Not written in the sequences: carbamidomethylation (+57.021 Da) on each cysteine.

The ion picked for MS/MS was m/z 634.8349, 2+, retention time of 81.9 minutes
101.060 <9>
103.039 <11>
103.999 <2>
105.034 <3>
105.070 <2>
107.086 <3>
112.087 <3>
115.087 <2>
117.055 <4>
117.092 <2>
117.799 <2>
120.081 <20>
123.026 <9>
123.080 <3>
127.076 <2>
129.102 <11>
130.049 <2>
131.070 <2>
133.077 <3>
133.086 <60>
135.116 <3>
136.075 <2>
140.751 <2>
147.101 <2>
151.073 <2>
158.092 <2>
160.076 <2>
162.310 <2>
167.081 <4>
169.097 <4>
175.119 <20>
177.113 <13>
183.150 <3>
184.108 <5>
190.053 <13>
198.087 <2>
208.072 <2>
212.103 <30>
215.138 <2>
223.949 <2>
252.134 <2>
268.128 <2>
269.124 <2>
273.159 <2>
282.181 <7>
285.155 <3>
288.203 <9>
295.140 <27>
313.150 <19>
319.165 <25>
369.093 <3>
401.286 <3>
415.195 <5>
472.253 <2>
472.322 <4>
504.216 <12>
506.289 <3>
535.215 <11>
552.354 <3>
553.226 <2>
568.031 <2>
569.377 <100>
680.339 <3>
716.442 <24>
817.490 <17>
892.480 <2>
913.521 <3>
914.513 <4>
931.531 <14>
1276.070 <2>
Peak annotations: imm. R-NH3 = 112.087; imm. F = 120.081; y1-NH3 = 158.092; internal PA = 169.097; y1 = 175.119; internal PN-CO = 184.108; internal PN = 212.103; internal PAI = 282.181; y2 = 288.203; internal PNT-H2O = 295.140; internal PNT = 313.150; y3 = 401.286; y4 = 472.322; y9-NH3++ = 506.289; b5-H2O = 535.215; y5-NH3 = 552.354; b5 = 553.226; y5 = 569.377; y6 = 716.442; y7 = 817.490; y8-H2O = 913.521; y8-NH3 = 914.513; y8 = 931.531
Call: [Gln->pyro-Glu]-QEPNTFPAILR, probability 0.99
Formula: C58H89N15O17; Monoisotopic mass: 1267.6561 Da; Explained intensity: 57%; Bond coverage: 8 of 10; Protein's organism: Homo sapiens

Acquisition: Species of origin: Homo sapiens. Experimental condition: material: primary macrophages; treatment: uninfected; time: 6 h; extract: phosphopeptide enrichment (iron affinity); method: Q Exactive positive DDA top10 HCD, 110 min gradient. Fragmentation method: HCD.